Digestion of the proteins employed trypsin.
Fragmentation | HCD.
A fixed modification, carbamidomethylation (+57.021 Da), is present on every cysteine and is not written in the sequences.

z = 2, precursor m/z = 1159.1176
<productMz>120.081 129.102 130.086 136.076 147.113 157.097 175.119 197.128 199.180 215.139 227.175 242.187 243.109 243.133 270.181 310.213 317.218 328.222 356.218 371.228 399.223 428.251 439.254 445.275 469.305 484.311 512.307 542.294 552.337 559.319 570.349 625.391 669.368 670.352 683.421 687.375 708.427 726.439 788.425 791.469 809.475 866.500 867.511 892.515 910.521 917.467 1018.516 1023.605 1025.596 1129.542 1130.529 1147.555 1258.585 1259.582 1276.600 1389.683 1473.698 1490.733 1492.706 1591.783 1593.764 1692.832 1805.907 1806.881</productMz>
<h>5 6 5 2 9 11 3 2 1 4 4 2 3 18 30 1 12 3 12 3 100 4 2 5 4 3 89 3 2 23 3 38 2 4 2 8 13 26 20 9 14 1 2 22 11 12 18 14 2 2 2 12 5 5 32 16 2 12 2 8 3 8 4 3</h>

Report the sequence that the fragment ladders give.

Neutral precursor mass: 2316.221 Da, from m/z 1159.1176 at charge 2+.

y ladder, read from the C-terminal end, beginning with water plus a proton (19.018):
y1 147.113: +128.095 = K
y3 317.218: +170.105 = a gap consistent with A + V, or G + L/I
y4 445.275: +128.057 = Q
y5 559.319: +114.044 = N
y6 687.375: +128.056 = Q
y7 788.425: +101.050 = T
y8 917.467: +129.042 = E
y9 1018.516: +101.049 = T
y10 1147.555: +129.039 = E
y11 1276.600: +129.045 = E
y12 1389.683: +113.083 = L/I
y13 1490.733: +101.050 = T
y14 1591.783: +101.050 = T
y15 1692.832: +101.049 = T
y16 1805.907: +113.075 = L/I
Spacing between the final y ion and MH+: 511.32 = residues not identified by this step

Series: b; read from: N-terminus; start: a proton (1.007):
b(n) 157.097: +156.090 = a gap consistent with R, or G + V
b(n) 270.181: +113.084 = L/I
b(n) 399.223: +129.042 = E
b(n) 512.307: +113.084 = L/I
b(n) 625.391: +113.084 = L/I
b(n) 726.439: +101.048 = T

Reading, N- to C-terminus: {156.090}LELLTTTLEETETQNQ{170.105}K (unresolved stretches are given as masses). Leu and Ile weigh the same, so both are written L.

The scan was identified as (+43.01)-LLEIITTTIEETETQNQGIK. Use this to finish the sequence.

Gap 156.090 -> (+43.01)-L (156.090)
Gap 170.105 -> GI (170.106)
Peptide mass: 2316.206 Da (calculated).

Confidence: high, 99%
Fragment ions:
147.113	y1
317.218	y3
445.275	y4
559.319	y5
687.375	y6
788.425	y7
917.467	y8
1018.516	y9
1147.555	y10
1276.600	y11
1389.683	y12
1490.733	y13
1591.783	y14
1692.832	y15
1805.907	y16
157.097	b1
270.181	b2
399.223	b3
512.307	b4
625.391	b5
726.439	b6
130.086	y1-NH3
428.251	y4-NH3
542.294	y5-NH3
670.352	y6-NH3
1129.542	y10-H2O
1130.529	y10-NH3
1258.585	y11-H2O
1259.582	y11-NH3
1473.698	y13-NH3
708.427	b6-H2O
809.475	b7-H2O
910.521	b8-H2O
1023.605	b9-H2O
129.102	a1
242.187	a2
371.228	a3
484.311	a4
197.128	internal-IT-H2O
199.180	internal-II-CO
215.139	internal-IT
227.175	internal-II
243.109	internal-QN
243.133	internal-LE
310.213	internal-IIT-H2O
328.222	internal-IIT
356.218	internal-LEI
469.305	internal-LEII